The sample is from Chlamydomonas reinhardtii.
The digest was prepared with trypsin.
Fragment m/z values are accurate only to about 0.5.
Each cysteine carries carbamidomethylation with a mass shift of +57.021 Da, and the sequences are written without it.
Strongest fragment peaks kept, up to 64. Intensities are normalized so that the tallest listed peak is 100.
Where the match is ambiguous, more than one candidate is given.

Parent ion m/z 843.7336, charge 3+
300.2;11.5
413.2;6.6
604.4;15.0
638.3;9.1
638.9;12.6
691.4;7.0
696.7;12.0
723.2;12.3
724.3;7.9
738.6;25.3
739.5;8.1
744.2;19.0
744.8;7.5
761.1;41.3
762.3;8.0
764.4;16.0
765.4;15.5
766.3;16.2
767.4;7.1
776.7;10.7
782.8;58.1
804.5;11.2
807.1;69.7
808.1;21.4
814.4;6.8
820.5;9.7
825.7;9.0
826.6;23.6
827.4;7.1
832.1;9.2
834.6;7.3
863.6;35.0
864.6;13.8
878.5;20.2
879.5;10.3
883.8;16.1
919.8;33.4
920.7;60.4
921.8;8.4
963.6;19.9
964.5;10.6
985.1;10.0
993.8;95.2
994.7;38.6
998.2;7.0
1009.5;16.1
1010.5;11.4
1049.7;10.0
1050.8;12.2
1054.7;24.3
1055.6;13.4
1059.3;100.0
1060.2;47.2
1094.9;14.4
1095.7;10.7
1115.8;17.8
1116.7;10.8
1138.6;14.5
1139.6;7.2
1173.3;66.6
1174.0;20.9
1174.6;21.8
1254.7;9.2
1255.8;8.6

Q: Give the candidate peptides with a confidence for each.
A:
* ALDIMFLLHAEHEMNCSTAAVR | very high, 99%

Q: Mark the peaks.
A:
1059.3: y18++
993.8: y17++
807.1: y14++
1173.3: y20++
782.8: y20+++
761.1: b13++
863.6: y15++
919.8: y16++
738.6: y13++
1054.7: b9
826.6: b14++
878.5: y8
963.6: b16++
744.2: y19+++
1115.8: y19++
1009.5: y9
883.8: b15++
764.4: y7
604.4: y6
1138.6: y10
1055.6: b9 iso1
696.7: b12++
300.2: b3
1010.5: y9 iso1
804.5: b7
879.5: y8 iso1
1254.7: b11
638.3: y11++
1255.8: b11 iso1
1139.6: y10 iso1
691.4: b6
998.2: b17-H2O++
413.2: b4